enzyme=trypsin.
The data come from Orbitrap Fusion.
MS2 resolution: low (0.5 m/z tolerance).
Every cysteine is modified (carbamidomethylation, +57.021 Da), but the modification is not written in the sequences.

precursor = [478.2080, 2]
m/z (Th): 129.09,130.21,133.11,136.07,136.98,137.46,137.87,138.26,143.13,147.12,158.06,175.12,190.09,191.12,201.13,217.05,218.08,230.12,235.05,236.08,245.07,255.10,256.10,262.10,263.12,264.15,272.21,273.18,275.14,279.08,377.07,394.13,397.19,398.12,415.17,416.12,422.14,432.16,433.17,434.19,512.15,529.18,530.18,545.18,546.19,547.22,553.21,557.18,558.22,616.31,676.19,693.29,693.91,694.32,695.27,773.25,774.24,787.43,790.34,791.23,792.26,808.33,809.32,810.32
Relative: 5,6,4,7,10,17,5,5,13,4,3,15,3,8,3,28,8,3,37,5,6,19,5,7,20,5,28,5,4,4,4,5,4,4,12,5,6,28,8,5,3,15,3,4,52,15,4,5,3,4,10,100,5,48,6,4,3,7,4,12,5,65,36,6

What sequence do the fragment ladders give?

Charge 2+ and m/z 478.2080 put the neutral mass of the precursor at 954.401 Da.

y series, reading in from the C-terminus, initial value water plus a proton (19.018):
y1 175.12: +156.10 = R
y2 272.21: +97.09 = P
y3 432.16: +159.95 = C(+57.02)
y4 546.19: +114.03 = N
y5 693.29: +147.10 = F
y6 808.33: +115.04 = D
The last y ion falls 147.08 short of MH+, which corresponds to F

The spectrum matches FDFNCPR, whose calculated mass is 954.402 Da.

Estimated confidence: secure, 99%
Fragment ions: 175.12 -> y1; 272.21 -> y2; 432.16 -> y3; 546.19 -> y4; 693.29 -> y5; 808.33 -> y6; 263.12 -> b2; 158.06 -> y1-NH3; 255.10 -> y2-NH3; 415.17 -> y3-NH3; 529.18 -> y4-NH3; 676.19 -> y5-NH3; 790.34 -> y6-H2O; 791.23 -> y6-NH3; 245.07 -> b2-H2O; 235.05 -> a2; 416.12 -> y3-NH3+i; 433.17 -> y3+i; 530.18 -> y4-NH3+i; 547.22 -> y4+i; 792.26 -> y6-NH3+i; 809.32 -> y6+i